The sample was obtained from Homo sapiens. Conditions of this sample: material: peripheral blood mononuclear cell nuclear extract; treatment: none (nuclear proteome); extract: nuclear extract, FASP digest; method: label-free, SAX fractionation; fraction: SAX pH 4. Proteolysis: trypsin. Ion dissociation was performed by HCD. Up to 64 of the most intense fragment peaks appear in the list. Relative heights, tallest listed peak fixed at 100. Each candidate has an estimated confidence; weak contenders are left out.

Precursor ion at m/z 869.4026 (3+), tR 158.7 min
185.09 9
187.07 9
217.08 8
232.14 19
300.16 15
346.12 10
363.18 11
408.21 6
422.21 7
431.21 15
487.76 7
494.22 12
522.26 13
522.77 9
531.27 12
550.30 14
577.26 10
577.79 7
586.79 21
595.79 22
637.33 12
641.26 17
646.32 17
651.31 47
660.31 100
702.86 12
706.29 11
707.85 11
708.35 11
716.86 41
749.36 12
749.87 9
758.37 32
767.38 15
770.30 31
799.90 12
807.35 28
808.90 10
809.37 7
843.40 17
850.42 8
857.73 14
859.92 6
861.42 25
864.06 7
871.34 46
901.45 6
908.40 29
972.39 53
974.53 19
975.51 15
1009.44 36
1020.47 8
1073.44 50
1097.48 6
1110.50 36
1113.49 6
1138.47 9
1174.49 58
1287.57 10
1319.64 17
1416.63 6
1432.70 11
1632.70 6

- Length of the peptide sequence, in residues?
  It has 23 residues.

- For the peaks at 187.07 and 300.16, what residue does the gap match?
  The spacing comes out at 113.09. That corresponds to leucine or isoleucine (L/I), residue mass 113.08.

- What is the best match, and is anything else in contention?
  EGLLHSSHISEELTTTTEM(ox)MMGR
Certainty: 0.90
Not ruled out: EGLLHSSHISEELTTTTEMM(ox)MGR, 0.05
Too few site-determining ions to place the modification firmly.

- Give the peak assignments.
  232.14 (y2) | 363.18 (y3) | 494.22 (y4) | 641.26 (y5) | 770.30 (y6) | 871.34 (y7) | 972.39 (y8) | 1073.44 (y9) | 1174.49 (y10) | 1287.57 (y11) | 1416.63 (y12) | 1632.70 (y14) | 1097.48 (y19(2+)) | 187.07 (b2) | 300.16 (b3) | 550.30 (b5) | 637.33 (b6) | 861.42 (b8) | 431.21 (b8(2+)) | 487.76 (b9(2+)) | 531.27 (b10(2+)) | 595.79 (b11(2+)) | 660.31 (b12(2+)) | 1432.70 (b13) | 716.86 (b13(2+)) | 767.38 (b14(2+)) | 577.26 (y5-CH4SO) | 807.35 (y7-CH4SO) | 908.40 (y8-CH4SO) | 1009.44 (y9-CH4SO) | 1110.50 (y10-CH4SO) | 843.40 (b8-H2O) | 422.21 (b8-H2O(2+)) | 586.79 (b11-H2O(2+)) | 651.31 (b12-H2O(2+)) | 707.85 (b13-H2O(2+)) | 758.37 (b14-H2O(2+)) | 808.90 (b15-H2O(2+)) | 217.08 (internal-SE) | 346.12 (internal-SEE) | 708.35 (b13-H2O(2+) isotope)

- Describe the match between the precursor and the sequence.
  +1.4 ppm, based on a calculated m/z of 869.4014.

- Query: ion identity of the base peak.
  The peak at m/z 660.31 is the ion b12(2+), which here means the first 12 residues (EGLLHSSHISEE), charge 2+.

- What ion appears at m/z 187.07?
  The peak at m/z 187.07 is the ion b2, which here means the first 2 residues (EG), charge 1+.

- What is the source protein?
  Beta-parvin (PARVB, Q9HBI1), residues 214 to 236.